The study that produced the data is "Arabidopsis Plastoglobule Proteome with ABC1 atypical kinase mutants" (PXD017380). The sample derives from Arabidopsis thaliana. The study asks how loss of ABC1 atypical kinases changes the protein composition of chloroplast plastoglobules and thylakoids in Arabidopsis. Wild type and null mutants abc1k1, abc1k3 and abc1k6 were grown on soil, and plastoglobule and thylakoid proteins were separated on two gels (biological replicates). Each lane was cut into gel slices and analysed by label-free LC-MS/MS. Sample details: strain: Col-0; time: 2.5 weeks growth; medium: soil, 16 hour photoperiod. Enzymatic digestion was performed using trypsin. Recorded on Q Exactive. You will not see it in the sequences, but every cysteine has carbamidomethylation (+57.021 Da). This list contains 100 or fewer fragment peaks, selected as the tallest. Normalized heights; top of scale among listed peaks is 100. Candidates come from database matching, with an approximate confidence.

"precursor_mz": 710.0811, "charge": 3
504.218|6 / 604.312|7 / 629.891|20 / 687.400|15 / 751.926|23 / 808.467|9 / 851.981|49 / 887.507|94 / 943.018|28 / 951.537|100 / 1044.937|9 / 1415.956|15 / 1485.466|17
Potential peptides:
  IIQASLEDISYLLRIPQR: 0.90
PTMs: none; Chemical formula: C96H162N26O28; Calculated monoisotopic mass: 2127.2052 Da; Explained intensity: 86%; Bond coverage: 7 of 17; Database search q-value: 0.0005; Neutral mass: 2127.221 Da
Labelled peaks: 629.891 -> y10++, 687.400 -> y11++, 751.926 -> y12++, 808.467 -> b14++, 851.981 -> y14++, 887.507 -> y15++, 943.018 -> y16-NH3++, 951.537 -> y16++